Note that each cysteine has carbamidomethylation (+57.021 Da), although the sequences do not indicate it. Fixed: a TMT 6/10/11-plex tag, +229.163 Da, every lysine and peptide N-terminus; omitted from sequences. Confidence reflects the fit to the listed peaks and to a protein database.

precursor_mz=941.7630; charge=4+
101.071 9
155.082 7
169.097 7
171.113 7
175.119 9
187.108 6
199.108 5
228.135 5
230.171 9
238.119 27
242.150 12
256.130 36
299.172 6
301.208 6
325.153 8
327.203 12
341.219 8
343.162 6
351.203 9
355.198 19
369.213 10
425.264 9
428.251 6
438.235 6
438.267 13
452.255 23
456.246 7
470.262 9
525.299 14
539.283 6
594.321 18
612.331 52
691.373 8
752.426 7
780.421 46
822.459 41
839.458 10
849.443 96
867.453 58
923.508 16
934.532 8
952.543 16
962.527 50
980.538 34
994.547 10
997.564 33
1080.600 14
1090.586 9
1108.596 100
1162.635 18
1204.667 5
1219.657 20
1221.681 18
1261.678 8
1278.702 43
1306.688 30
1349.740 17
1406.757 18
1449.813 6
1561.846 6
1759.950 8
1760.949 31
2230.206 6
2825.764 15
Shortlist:
#1 AHSSPASLQLGAVSPGTLTPTGVVSGPAATPTAQHLR (confidence 99%)
Mods: only the fixed ones; Molecular formula: C161[13C]4H272N47[15N]O52; Precursor mass error: +0.2 ppm; Bond coverage: 22 of 36; Source protein: Transcriptional coactivator YAP1 (YAP1, P46937); Location: 125-161; Species: Homo sapiens; Neutral mass: 3763.023 Da; Stretches of unproven order: V13-T19, P20-T21, G22-V24, P27-A28, P31-Q34, H35-L36
Explained peaks: b(9) at 1108.596, b(7)-H2O at 849.443, b(7) at 867.453, b(4) at 612.331, b(8)-H2O at 962.527, b(6) at 780.421, b(11) at 1278.702, y(7) at 822.459, int(SPA) at 256.130, b(8) at 980.538, y(13) at 1306.688, int(SPA-H2O) at 238.119, y(12) at 1219.657, b(5)^2 at 355.198, b(4)-H2O at 594.321, b(10) at 1221.681, y(11) at 1162.635, b(12) at 1349.740, y(8) at 923.508, a(8) at 952.543, b(3) at 525.299, a(9) at 1080.600, b(2) at 438.267, int(LQ) at 242.150, int(PASL) at 369.213, a(7) at 839.458, y(9) at 994.547, imm Q at 101.071, b(9)-H2O at 1090.586, y(3) at 425.264, y(1) at 175.119, int(PGTLT) at 470.262, intact tag at 230.171, int(LGAV) at 341.219, b(5)-H2O at 691.373, y(18) at 1759.950, b(11)-NH3 at 1261.678, a(6) at 752.426, int(PG) at 155.082, int(PA) at 169.097, int(LG) at 171.113, int(QLG) at 299.172, int(SSPA) at 343.162, y(16) at 1561.846, b(1) at 301.208, int(PAATP) at 438.235, int(VS) at 187.108, int(PAATPT) at 539.283, int(GAV) at 228.135, int(TP) at 199.108

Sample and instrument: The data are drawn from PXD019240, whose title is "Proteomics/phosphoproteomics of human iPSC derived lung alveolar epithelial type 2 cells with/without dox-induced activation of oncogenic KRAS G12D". The sample material stems from Homo sapiens. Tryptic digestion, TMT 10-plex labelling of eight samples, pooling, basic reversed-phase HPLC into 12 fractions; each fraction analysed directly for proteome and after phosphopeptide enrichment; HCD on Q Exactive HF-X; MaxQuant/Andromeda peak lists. Experimental condition: strain: iPSC line with NKX2-1 GFP and SFTPC tdTomato reporters; material: iPSC-derived alveolar epithelial type 2 cells; genotype: doxycycline-inducible KRAS G12D in AAVS1; extract: whole proteome; tmt mix: doxycycline vs vehicle. Protease used: trypsin. Run on Q Exactive HF-X. Where isotope peaks gave a fragment's charge, it was converted to its singly charged m/z.